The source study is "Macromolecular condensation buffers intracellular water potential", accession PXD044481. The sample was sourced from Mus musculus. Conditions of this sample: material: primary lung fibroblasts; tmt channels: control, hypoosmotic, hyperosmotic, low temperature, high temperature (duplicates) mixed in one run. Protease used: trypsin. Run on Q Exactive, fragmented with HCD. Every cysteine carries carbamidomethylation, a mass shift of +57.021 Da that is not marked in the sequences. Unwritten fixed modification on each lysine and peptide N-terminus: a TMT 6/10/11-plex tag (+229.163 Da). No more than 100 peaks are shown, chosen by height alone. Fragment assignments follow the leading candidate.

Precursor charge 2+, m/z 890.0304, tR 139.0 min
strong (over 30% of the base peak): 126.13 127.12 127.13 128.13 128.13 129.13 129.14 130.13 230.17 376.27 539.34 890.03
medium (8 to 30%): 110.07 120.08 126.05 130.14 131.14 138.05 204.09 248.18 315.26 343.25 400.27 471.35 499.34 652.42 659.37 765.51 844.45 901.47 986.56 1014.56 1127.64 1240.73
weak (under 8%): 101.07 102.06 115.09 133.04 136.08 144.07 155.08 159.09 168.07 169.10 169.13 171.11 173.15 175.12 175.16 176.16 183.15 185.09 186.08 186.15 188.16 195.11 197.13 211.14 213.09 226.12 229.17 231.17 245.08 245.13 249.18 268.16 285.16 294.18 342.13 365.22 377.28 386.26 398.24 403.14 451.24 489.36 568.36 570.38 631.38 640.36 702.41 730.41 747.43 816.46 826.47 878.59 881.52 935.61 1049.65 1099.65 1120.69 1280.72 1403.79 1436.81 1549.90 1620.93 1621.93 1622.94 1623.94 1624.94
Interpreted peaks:
mz,ion
126.13,reporter
127.12,reporter
127.13,reporter
128.13,reporter
128.13,reporter
129.13,reporter
129.14,reporter
130.13,reporter
130.14,reporter
131.14,reporter
133.04,C(cam) immonium
136.08,Y immonium
171.11,GL internal
230.17,cleaved tag
231.17,cleaved tag iso1
285.16,NGL internal
315.26,a1
343.25,b1
376.27,y1
377.28,y1 iso1
398.24,NGLL internal
400.27,b2
403.14,CANG internal
471.35,a3
499.34,b3
539.34,y2
631.38,a4
652.42,y3
659.37,b4
702.41,a5
730.41,b5
765.51,y4
816.46,a6
844.45,b6
878.59,y5
881.52,prec-NH3^2
890.03,prec^2
901.47,b7
935.61,y6
986.56,a8
1014.56,b8
1049.65,y7
1099.65,a9
1120.69,y8
1127.64,b9
1240.73,b10
1280.72,y9
1403.79,b11
1436.81,y11
ID: LGVCANGLLIYK, 99%
Modified residues: only the fixed ones
Elemental formula: C76[13C]8H141N17[15N]2O20S
Calculated monoisotopic mass: 1778.0530 Da
Cleavages seen: 11 of 11
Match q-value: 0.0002
Protein: Band 4.1-like protein 2 (Epb41l2, O70318)
Location: 414-425
Observed mass: 1778.046 Da
Order not shown by the fragments: none